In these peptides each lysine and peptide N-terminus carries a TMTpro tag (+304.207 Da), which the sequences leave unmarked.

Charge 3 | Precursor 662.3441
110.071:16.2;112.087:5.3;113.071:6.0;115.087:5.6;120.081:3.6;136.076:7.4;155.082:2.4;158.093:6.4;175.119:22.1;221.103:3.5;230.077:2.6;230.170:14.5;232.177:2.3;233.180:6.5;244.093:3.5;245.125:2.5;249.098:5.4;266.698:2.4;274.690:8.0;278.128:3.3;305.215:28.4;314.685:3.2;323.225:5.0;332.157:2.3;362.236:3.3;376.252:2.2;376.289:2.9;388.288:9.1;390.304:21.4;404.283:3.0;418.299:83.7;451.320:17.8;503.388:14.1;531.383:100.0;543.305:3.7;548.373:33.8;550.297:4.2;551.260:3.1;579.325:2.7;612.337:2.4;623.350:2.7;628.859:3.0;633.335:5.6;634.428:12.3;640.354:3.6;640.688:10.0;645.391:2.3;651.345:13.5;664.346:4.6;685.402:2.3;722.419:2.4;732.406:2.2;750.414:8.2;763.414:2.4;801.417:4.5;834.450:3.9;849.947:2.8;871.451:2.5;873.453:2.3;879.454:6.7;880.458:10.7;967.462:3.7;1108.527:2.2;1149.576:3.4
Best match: GMGTVEGGDQSNPK - almost certain, 99%
Modified residues: only the fixed ones | Monoisotopic mass: 1984.0181 Da | Error: -3.8 ppm | Explained intensity: 24% | Bonds covered: 8 of 13 | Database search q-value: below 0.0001 | Source protein: Treacle protein (TCOF1, Q13428) | Protein's organism: Homo sapiens | Residues whose order the peaks leave open: M2-G3, G7-D9, Q10-N12
Fragment matches: y2+ 548.373; cleaved tag 305.215; y1+ 451.320; b4+ 651.345; b5+ 750.414; y2++ 274.690; b6+ 879.454; b4-H2O+ 633.335; b3+ 550.297; b1+ 362.236; a4+ 623.350; a5+ 722.419; y3-NH3+ 645.391; b9+ 1108.527; b5-H2O+ 732.406

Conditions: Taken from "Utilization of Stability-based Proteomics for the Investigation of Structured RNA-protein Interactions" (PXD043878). Taxon: Homo sapiens. Sample conditions: strain: LNCaP; material: nuclear lysate. Proteolysis: trypsin. Data were collected with HCD fragmentation on Orbitrap Exploris 480.